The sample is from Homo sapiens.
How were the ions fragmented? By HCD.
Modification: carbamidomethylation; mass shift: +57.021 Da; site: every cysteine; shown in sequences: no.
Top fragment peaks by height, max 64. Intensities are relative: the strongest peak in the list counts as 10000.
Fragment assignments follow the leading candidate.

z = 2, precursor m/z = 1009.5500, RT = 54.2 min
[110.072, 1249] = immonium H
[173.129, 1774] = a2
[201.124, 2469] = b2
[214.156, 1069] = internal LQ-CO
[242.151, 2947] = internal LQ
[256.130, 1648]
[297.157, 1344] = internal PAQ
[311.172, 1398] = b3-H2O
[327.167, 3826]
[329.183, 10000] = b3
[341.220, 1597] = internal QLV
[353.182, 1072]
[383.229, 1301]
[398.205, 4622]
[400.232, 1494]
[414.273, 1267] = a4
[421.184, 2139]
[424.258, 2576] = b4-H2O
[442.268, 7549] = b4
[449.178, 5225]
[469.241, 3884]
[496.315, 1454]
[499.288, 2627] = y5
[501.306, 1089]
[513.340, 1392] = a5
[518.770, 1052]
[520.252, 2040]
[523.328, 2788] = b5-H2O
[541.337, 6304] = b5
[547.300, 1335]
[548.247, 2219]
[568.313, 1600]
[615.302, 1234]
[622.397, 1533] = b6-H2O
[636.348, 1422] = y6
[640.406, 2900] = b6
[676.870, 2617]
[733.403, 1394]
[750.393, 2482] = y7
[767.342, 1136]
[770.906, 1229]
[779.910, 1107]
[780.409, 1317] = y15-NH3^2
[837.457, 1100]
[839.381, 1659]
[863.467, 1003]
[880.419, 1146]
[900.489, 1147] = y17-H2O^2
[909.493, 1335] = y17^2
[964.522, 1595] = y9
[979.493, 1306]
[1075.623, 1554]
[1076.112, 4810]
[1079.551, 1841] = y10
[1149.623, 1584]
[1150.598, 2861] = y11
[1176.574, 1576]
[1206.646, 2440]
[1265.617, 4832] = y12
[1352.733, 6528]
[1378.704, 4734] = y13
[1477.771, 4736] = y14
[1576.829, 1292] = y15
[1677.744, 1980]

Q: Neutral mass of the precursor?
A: A neutral mass of 2017.085 Da follows from (m/z − 1.00728) × 2.

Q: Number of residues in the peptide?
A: 19 amino acid residues.

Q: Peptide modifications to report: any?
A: No.

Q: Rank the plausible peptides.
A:
- SLQLVVLDADTINHPAQLA (prob. 99%)

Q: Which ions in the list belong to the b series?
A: b2, b3, b4, b5 and b6.

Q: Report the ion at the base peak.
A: At m/z 329.183: b3, corresponding to the first 3 residues (SLQ), charge 1+.

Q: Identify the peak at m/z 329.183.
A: m/z 329.183 is due to b3, that is, the first 3 residues (SLQ), charge 1+.